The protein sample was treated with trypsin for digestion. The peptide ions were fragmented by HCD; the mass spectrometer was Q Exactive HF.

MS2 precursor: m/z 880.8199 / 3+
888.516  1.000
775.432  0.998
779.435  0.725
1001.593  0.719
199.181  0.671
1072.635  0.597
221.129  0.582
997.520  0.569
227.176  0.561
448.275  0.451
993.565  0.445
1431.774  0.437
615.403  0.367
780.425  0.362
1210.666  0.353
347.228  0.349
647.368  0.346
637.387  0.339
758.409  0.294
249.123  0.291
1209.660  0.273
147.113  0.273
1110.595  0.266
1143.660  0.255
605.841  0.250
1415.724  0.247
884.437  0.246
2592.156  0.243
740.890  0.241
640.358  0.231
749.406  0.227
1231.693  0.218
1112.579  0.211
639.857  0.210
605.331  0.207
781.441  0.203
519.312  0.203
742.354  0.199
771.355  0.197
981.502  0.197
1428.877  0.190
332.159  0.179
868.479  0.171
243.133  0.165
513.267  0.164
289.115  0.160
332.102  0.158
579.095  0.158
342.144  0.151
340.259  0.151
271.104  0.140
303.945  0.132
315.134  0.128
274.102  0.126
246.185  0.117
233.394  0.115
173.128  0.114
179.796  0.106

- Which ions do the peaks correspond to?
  {"147.113": "y1", "199.181": "a2", "227.176": "b2", "243.133": "LE internal", "246.185": "y2", "271.104": "SNS-H2O internal", "289.115": "SNS internal", "340.259": "b3", "347.228": "y3", "448.275": "y4", "519.312": "y5", "640.358": "b6", "647.368": "y6", "758.409": "y7-NH3", "775.432": "y7", "868.479": "b8", "888.516": "y8", "997.520": "b9", "1001.593": "y9", "1072.635": "y10", "1110.595": "b10", "1143.660": "y11", "1209.660": "b11", "1210.666": "b11 M+1", "1431.774": "y14"}

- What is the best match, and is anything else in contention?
  1. LILEGNDIELVSNSAALIQQATTVK - high